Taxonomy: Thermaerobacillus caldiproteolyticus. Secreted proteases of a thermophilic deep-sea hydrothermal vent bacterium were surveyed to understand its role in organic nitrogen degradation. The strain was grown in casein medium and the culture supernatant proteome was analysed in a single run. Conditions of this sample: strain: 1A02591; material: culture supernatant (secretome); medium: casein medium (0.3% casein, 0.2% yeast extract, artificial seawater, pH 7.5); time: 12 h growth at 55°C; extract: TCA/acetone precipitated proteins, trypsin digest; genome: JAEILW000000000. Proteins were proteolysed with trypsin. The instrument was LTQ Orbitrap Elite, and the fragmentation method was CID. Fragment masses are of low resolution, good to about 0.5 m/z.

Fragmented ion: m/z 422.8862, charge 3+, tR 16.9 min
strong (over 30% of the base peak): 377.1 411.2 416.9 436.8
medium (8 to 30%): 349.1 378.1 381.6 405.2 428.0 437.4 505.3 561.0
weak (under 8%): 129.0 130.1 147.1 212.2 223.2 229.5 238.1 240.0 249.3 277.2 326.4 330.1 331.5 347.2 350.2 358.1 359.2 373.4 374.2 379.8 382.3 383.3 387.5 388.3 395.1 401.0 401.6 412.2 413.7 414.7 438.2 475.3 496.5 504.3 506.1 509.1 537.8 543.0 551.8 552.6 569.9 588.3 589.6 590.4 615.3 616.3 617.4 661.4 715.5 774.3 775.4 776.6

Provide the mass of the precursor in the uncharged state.
The neutral mass is 1265.637 Da, from (m/z − 1.00728) × 3.

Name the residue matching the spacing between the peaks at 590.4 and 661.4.
The gap amounts to 71.0; the matching residue is alanine (A) at residue mass 71.0.

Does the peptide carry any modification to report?
Negative.

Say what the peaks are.
147.1	y(1)
347.2	y(3)
377.1	b(3)-H2O
378.1	b(3)-H2O iso1
395.1	b(3)
416.9	precursor-H2O+++
428.0	y(8)-H2O++
436.8	y(8)++
505.3	y(9)++
561.0	b(10)++
590.4	y(5)
661.4	y(6)

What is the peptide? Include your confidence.
EQHPNADKLSK
Confidence: firm

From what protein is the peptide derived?
Phenylalanine--tRNA ligase beta subunit (pheT, A0A7V9Z493), residues 55 to 65.

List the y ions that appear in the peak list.
y1, y3, y5, y6, y8 and y9.

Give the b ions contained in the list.
b3 and b10.